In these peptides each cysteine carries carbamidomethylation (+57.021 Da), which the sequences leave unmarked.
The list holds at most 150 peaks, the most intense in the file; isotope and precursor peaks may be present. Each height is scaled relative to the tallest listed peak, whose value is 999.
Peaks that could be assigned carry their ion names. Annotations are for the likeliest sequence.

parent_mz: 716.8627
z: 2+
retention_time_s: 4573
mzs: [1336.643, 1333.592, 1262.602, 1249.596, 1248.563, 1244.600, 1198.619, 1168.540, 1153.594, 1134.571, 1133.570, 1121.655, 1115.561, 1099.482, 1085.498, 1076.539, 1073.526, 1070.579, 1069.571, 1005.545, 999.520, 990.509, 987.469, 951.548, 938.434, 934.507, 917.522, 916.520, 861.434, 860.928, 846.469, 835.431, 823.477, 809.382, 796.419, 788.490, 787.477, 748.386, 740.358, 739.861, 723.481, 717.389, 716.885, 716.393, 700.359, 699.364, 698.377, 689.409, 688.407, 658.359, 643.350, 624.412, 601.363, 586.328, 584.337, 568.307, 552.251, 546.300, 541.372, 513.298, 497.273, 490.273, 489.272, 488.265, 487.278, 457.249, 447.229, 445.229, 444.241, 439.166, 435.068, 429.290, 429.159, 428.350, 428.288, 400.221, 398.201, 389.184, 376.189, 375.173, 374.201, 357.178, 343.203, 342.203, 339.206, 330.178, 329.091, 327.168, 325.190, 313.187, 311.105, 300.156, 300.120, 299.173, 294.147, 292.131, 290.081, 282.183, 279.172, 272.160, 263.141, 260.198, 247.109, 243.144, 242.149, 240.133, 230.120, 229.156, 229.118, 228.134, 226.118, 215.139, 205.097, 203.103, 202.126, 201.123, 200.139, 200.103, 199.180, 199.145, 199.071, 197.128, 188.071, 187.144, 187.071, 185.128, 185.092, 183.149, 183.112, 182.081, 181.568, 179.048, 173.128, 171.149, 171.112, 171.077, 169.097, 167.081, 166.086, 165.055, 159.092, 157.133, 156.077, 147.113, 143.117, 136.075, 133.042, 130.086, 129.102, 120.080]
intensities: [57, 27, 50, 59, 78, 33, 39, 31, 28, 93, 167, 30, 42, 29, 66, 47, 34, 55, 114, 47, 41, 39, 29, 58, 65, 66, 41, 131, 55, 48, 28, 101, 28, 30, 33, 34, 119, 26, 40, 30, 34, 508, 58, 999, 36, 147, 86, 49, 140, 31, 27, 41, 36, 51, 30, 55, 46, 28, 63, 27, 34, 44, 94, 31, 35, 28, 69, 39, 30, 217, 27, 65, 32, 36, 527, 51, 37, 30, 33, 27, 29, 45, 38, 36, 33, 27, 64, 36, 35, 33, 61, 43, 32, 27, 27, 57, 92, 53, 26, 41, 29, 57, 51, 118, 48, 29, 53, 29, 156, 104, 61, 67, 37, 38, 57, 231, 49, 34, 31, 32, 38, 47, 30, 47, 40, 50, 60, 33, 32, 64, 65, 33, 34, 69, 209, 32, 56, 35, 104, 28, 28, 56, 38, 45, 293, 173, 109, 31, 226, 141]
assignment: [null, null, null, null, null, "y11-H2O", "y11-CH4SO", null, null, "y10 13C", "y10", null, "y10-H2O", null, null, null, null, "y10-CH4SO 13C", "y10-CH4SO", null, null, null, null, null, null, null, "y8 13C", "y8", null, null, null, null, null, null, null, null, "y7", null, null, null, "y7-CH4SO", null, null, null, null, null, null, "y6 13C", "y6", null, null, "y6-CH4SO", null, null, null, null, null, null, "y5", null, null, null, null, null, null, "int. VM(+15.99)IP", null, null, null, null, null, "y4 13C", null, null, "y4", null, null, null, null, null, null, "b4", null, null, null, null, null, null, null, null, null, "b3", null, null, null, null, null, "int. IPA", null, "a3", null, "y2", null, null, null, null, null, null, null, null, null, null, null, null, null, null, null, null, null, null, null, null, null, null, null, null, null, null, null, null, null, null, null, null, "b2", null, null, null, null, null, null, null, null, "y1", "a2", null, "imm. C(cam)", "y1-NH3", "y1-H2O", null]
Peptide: GLEGCEVM(+15.99)IPALK 99%
Calculated monoisotopic mass: 1431.7102 Da; Precursor error: +0.5 ppm; Matched intensity: 28%; Bond coverage: 10 of 12; From protein: 2-oxoglutarate dehydrogenase-like, mitochondrial (OGDHL, Q9ULD0); Organism: Homo sapiens; Neutral mass: 1431.711 Da; Peptide ends: one end was not made by the enzyme; Stretches of unproven order: G1-L2, P10-A11

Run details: The sample analysed here came from Homo sapiens. Sarkosyl-insoluble, pronase-treated TDP-43 filaments dissolved in HFIP, reduced, alkylated, chymotrypsin-digested, STAGE-tip fractionated; nanoLC C18 (HSS T3) on Orbitrap Eclipse, DDA HCD MS2. Digestion protease: chymotrypsin. Spectra were acquired by HCD fragmentation; the instrument was Orbitrap Eclipse.